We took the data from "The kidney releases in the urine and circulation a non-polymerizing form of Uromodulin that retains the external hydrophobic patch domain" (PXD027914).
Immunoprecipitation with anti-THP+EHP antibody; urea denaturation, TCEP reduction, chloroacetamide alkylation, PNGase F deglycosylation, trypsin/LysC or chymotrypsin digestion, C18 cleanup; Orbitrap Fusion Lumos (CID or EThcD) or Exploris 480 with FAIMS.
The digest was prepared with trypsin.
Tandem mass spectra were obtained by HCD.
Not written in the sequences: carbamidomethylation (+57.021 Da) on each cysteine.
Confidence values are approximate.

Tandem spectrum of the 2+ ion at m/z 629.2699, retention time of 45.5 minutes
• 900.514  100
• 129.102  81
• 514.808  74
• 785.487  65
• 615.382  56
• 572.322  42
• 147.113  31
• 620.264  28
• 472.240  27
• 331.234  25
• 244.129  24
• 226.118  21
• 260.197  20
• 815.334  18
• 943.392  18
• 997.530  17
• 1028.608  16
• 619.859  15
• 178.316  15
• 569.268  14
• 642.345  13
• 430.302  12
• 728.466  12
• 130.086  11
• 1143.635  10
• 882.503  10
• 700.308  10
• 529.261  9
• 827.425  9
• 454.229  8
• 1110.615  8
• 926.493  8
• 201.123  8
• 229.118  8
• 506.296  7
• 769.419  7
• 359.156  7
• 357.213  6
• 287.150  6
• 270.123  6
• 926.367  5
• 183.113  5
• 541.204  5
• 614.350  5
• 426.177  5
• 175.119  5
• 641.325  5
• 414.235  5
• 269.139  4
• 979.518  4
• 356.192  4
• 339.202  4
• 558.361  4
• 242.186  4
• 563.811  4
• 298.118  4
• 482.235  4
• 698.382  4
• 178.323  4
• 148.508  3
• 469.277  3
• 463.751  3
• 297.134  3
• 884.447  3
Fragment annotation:
  175.119 y1
  482.235 y4
  569.268 y5
  700.308 y6
  815.334 y7
  943.392 y8
  926.367 y8-NH3
  297.134 b2-H2O
  298.118 b2-NH3
  426.177 b3-NH3
  541.204 b4-NH3
  287.150 a2
  620.264 parent-H2O²⁺
Suggested sequence: QWQDMSYGSR - 90%
Formula: C53H76N16O18S
Calculated monoisotopic mass: 1256.5244 Da
Precursor mass error: +0.7 ppm
Matched intensity: 13%
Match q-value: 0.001
Neutral mass: 1256.525 Da
Probably mixed in: LDKDGLGQVALK (2+), giving y1 147.113, b2 229.118, y2 260.197, y3 331.234, b3 357.213, y4 430.302, b4 472.240, b5 529.261, y5 558.361, y6 615.382, b6 642.345, y7 728.466, y8 785.487, b8 827.425, y9 900.514, b9 926.493, b10 997.530, y10 1028.608, b11 1110.615, y11 1143.635